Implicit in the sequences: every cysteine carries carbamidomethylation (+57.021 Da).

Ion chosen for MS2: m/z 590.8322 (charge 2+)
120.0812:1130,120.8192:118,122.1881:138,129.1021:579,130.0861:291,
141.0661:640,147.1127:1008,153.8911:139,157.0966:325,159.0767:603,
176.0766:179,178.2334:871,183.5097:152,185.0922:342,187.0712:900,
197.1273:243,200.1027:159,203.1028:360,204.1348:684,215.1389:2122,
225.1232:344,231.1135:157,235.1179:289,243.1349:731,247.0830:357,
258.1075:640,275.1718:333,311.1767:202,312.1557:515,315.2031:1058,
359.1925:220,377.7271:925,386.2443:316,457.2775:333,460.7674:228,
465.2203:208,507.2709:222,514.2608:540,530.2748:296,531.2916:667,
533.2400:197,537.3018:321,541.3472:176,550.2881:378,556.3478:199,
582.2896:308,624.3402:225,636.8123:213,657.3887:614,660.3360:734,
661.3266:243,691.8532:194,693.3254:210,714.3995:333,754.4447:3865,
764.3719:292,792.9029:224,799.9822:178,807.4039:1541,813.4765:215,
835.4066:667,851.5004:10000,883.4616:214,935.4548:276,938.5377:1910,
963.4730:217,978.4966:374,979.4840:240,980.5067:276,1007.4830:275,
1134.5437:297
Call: ELSPPTVAAPAK (prob. 99%)
PTMs: none
Formula: C53H89N13O17
Error: -0.1 ppm
Cleavages seen: 9 of 11
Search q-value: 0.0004
Protein: non-specific serine/threonine protein kinase (LOC113492874, A0A7E5VDN2)
Protein positions: 321-332
Taxon: Trichoplusia ni
Residues whose order the peaks leave open: E1-L2, P10-A11
Ion assignments: 851.5004 y9, 754.4447 y8, 215.1389 a2, 938.5377 y10, 315.2031 y3, 147.1127 y1, 377.7271 y8 2+, 243.1349 b2, 657.3887 y7, 129.1021 y1-H2O, 312.1557 b3-H2O, 225.1232 b2-H2O, 185.0922 int. SP, 457.2775 y5, 157.0966 int. SP-CO, 537.3018 int. PPTVAA, 386.2443 y4, 130.0861 y1-NH3, 460.7674 y10-H2O 2+, 556.3478 y6

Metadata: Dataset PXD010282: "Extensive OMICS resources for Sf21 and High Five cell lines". The study covers Spodoptera frugiperda and Trichoplusia ni. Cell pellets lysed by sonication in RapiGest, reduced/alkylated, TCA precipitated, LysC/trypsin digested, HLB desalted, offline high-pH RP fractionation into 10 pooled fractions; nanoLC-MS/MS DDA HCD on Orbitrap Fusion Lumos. Sample conditions: strain: High Five; material: cells; extract: tryptic peptides, high pH reversed-phase prefractionated; method: MaxQuant Andromeda peak list, HCD FTMS. The proteins had been digested by trypsin. Fragment peaks have been charge-reduced to 1+ wherever their charge could be determined.